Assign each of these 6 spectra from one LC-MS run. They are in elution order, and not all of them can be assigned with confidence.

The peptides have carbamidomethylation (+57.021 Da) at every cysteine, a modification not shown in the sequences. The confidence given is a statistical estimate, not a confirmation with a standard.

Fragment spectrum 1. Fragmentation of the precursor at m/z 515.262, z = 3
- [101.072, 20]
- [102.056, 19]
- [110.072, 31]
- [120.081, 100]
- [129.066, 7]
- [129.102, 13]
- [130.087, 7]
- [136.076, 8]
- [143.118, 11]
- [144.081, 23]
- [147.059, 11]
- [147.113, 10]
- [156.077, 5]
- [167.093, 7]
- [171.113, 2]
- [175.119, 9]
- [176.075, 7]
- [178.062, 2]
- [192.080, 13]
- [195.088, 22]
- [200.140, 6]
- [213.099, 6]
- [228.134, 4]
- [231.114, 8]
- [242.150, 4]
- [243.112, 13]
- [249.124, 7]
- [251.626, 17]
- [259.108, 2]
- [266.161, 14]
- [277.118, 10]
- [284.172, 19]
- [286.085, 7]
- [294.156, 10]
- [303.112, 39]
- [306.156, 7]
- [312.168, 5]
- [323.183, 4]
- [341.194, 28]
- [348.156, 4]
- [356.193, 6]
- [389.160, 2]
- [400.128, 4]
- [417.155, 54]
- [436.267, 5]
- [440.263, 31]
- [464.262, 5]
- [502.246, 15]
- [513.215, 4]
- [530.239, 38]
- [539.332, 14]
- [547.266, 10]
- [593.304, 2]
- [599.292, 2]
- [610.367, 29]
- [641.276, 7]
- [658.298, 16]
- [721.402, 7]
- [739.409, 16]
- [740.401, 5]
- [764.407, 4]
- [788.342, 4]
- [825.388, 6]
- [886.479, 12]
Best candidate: (+43.01)-MQNIQFEAVVGHK - 99%
Observed mass: 1542.764 Da
Ion assignments:
ion	m/z
Q immonium	101.072
E immonium	102.056
H immonium	110.072
F immonium	120.081
y1-18	129.102
y1-17	130.087
internal-AV-28	143.118
a1	147.059
y1	147.113
internal-GH-28	167.093
internal-AV	171.113
internal-GH	195.088
internal-NI-28	200.140
internal-NI	228.134
internal-IQ	242.150
internal-FE-28	249.124
internal-FE-18	259.108
y2-18	266.161
internal-FE	277.118
y2	284.172
b2-17	286.085
internal-VGH	294.156
b2	303.112
y3-18	323.183
y3	341.194
internal-FEA	348.156
internal-QNI	356.193
a3	389.160
b3-17	400.128
b3	417.155
y4	440.263
a4	502.246
b4-17	513.215
b4	530.239
y5	539.332
y6	610.367
b5-17	641.276
b5	658.298
y7-18	721.402
y7	739.409
b6-17	788.342
y8	886.479

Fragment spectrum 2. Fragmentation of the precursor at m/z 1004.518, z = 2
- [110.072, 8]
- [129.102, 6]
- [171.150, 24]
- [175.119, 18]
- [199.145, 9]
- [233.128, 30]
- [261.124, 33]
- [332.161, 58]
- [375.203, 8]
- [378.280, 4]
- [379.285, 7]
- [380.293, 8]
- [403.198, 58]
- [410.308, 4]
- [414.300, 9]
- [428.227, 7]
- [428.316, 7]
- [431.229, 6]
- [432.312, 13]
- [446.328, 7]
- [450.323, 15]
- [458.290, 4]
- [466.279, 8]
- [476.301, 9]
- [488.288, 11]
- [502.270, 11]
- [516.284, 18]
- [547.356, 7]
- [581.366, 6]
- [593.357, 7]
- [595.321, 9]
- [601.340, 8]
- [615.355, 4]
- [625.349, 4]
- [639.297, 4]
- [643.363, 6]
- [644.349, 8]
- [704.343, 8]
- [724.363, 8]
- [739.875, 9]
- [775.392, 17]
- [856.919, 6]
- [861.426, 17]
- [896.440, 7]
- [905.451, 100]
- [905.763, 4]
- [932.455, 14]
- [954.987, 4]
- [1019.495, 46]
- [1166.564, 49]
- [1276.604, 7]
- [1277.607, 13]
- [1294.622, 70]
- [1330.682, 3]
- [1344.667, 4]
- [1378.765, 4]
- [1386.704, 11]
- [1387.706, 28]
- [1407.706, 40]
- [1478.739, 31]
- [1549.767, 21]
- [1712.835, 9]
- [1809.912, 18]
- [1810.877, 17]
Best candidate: VVPYAAIQFSAHEEYKR - 99%
Observed mass: 2007.021 Da
Ion assignments:
ion	m/z
H immonium	110.072
a2	171.150
y1	175.119
b2	199.145
internal-PY-28	233.128
internal-PY	261.124
internal-PYA	332.161
internal-PYAA	403.198
internal-VPYA	431.229
y3	466.279
internal-PYAAI	516.284
y4	595.321
b6	601.340
y10-17^2	639.297
y5	724.363
y12^2	739.875
y13^2	775.392
y14^2	856.919
y6	861.426
y15-18^2	896.440
y15^2	905.451
y7	932.455
y16^2	954.987
y8	1019.495
y9	1166.564
y10-18	1276.604
y10-17	1277.607
y10	1294.622
y11	1407.706
y12	1478.739
y13	1549.767
y14	1712.835
y15	1809.912

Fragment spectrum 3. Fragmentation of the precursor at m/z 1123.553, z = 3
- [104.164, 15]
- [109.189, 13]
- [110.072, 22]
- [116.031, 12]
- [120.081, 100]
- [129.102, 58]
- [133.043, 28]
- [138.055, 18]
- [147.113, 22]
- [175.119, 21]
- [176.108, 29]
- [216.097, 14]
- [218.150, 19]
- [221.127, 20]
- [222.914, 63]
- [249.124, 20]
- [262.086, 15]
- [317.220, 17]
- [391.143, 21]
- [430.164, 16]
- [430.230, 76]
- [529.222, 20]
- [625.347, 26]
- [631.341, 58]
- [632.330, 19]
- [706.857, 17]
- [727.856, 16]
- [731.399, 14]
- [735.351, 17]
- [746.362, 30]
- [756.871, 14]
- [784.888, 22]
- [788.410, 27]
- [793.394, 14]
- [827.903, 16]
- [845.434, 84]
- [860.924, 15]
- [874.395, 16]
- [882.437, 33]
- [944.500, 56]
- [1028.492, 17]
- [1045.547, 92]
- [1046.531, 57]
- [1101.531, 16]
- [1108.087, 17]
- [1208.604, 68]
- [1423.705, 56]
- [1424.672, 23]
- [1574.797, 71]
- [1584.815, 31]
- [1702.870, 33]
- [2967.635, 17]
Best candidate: (+43.01)-FTCSGKPIHHFVGVSTFSQYTVVDENAVAK - 55% / FTCSGK(+43.01)PIHHFVGVSTFSQYTVVDENAVAK - 35%
Observed mass: 3367.637 Da
Ion assignments (best match):
ion	m/z
H immonium	110.072
F immonium	120.081
y1-18	129.102
C(cam) immonium	133.043
y1	147.113
internal-SQ	216.097
y2	218.150
internal-TF-28	221.127
internal-TF	249.124
internal-TC	262.086
y3	317.220
y6	631.341
internal-PIHHF	632.330
b12^2	727.856
internal-PIHHFV	731.399
y7	746.362
y15-17^2	827.903
y8	845.434
y9	944.500
y10	1045.547
y11	1208.604
y13	1423.705

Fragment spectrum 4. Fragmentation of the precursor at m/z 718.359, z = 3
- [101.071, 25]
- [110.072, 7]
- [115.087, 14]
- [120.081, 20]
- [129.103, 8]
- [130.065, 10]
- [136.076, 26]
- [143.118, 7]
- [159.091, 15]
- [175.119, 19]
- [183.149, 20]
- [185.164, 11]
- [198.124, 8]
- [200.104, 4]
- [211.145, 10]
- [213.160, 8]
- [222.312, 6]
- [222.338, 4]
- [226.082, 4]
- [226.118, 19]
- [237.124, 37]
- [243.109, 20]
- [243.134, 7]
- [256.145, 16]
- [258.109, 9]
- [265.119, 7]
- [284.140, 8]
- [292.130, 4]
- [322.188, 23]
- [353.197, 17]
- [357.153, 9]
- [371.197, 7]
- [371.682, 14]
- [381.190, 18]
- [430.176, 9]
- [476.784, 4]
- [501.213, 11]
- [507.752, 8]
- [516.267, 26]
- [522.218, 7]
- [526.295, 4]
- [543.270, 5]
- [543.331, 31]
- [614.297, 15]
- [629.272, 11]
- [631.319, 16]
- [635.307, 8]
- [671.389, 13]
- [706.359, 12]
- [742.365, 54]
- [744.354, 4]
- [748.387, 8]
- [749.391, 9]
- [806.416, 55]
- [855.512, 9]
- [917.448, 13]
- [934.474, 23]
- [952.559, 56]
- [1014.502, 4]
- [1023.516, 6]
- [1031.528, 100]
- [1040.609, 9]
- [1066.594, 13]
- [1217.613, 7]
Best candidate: LPTCAAQPPWPQGGQIEFR - 99%
Observed mass: 2152.055 Da
Ion assignments:
ion	m/z
Q immonium	101.071
F immonium	120.081
W immonium	159.091
y1	175.119
a2	183.149
internal-AQ	200.104
b2	211.145
y3^2	226.118
internal-QGG	243.109
internal-IE	243.134
internal-PW-28	256.145
internal-PW	284.140
y2	322.188
internal-PPW	381.190
internal-PTCA	430.176
internal-PTCAA	501.213
y9-17^2	507.752
y9^2	516.267
b6	614.297
internal-PTCAAQ	629.272
y12^2	706.359
y6	749.391
y7	806.416
y8-17	917.448
y8	934.474
y9-17	1014.502
y9	1031.528
y10	1217.613

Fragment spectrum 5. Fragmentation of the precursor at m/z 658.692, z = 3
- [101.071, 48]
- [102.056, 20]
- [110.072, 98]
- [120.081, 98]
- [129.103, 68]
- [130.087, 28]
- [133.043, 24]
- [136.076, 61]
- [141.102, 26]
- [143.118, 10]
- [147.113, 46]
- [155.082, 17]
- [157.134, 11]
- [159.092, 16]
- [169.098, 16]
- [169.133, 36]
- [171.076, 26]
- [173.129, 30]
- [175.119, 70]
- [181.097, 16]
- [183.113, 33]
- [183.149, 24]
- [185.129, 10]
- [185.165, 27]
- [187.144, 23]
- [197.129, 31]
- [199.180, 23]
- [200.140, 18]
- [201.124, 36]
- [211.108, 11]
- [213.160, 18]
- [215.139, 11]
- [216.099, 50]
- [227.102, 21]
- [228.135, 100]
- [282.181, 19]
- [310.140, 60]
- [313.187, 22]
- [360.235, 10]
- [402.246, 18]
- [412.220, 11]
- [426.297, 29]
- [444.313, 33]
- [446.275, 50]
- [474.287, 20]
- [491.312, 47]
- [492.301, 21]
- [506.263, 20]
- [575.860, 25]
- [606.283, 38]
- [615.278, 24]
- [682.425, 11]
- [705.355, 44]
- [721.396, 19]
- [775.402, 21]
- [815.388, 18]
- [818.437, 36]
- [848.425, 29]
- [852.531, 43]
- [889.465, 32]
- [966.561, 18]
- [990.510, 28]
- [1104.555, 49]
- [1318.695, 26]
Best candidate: LNVSQLTINTAIVYMHR isolated at M+1 - 85% / another sequence or form - 15%
Observed mass: 1973.054 Da (M+1 peak)
Ion assignments:
ion	m/z
Q immonium	101.071
H immonium	110.072
Y immonium	136.076
y1	175.119
a2	200.140
b2-17	211.108
b2	228.135
y4	606.283
y5	705.355
y6	818.437
y7	889.465
y8	990.510
y9	1104.555
y11	1318.695

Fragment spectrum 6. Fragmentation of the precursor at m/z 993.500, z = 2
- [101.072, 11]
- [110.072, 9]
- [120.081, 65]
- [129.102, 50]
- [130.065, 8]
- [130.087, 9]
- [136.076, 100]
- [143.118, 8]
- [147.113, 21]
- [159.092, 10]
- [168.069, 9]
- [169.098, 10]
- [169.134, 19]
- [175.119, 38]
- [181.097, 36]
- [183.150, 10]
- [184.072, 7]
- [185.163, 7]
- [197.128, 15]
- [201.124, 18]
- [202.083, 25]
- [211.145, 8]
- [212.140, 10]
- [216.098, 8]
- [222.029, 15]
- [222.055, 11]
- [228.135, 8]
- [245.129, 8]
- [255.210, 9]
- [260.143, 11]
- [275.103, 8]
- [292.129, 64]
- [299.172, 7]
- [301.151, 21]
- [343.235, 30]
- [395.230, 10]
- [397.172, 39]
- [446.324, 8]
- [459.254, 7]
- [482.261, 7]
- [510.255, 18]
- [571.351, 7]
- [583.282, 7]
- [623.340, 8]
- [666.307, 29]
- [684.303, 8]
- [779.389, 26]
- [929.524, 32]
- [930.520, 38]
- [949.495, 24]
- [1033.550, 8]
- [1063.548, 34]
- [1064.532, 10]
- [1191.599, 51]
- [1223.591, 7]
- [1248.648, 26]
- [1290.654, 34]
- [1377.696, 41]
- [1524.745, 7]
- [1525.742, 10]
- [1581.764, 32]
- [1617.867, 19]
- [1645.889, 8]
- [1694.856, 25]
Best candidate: YQLGFSVQNGIICSLMR - 99%
Observed mass: 1984.985 Da
Ion assignments:
ion	m/z
Q immonium	101.072
F immonium	120.081
Y immonium	136.076
y1	175.119
internal-SL	201.124
internal-VQ	228.135
b2-17	275.103
b2	292.129
internal-QLG	299.172
y5	666.307
y6	779.389
y8	949.495
y9	1063.548
y10	1191.599
y11	1290.654
y12	1377.696
y13	1524.745
y13 isotope	1525.742
y14	1581.764
y15	1694.856

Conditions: The sample under study is from Homo sapiens. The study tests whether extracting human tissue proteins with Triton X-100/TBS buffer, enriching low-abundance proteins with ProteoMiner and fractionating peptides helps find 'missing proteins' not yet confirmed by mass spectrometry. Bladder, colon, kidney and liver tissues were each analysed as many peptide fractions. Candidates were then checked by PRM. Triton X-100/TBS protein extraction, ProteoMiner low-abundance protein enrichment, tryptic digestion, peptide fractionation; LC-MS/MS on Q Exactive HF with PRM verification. Proteins were proteolysed with trypsin. Note that fragmentation was by HCD.